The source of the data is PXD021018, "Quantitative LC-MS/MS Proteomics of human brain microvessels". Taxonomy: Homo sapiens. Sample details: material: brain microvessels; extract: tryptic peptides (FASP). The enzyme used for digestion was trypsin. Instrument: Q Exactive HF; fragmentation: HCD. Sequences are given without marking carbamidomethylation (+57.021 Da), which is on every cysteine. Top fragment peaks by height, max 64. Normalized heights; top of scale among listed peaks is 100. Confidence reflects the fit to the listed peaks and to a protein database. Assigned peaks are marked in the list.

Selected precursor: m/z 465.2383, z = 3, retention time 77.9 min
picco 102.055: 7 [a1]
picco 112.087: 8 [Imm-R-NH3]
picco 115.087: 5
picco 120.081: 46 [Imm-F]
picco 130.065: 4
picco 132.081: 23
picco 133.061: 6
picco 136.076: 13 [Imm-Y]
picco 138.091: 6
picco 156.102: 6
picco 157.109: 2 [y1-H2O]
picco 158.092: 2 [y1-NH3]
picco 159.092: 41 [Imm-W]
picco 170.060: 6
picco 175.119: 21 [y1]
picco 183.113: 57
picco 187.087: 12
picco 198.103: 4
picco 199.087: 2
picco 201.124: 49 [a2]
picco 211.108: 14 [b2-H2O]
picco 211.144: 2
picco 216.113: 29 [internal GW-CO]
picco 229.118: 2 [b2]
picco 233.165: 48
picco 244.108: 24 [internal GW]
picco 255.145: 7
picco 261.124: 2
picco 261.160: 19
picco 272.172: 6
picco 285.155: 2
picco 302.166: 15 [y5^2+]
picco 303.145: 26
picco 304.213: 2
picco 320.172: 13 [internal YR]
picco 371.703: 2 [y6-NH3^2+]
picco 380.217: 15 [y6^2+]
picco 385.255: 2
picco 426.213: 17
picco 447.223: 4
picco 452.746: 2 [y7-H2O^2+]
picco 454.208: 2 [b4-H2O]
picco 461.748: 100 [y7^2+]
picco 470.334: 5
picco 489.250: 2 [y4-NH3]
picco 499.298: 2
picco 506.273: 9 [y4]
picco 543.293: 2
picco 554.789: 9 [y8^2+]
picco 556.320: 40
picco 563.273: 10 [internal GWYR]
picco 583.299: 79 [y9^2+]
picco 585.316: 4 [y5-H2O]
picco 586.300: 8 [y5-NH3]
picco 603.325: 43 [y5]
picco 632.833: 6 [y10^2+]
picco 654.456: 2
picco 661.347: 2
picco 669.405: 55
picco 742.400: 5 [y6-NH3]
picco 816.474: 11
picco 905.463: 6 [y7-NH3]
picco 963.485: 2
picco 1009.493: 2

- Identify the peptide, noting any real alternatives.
  EVGWYRPPFSR
P(correct): 0.99
Not ruled out: none

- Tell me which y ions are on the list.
  y1, y4, y5, y6, y7, y8, y9 and y10.

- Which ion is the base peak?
  The peak at m/z 461.748 is assigned to y7^2+, which represents the last 7 residues (YRPPFSR), charge 2+.

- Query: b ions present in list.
  b2.

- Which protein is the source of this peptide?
  Myelin-oligodendrocyte glycoprotein (MOG, Q16653), residues 65 to 75.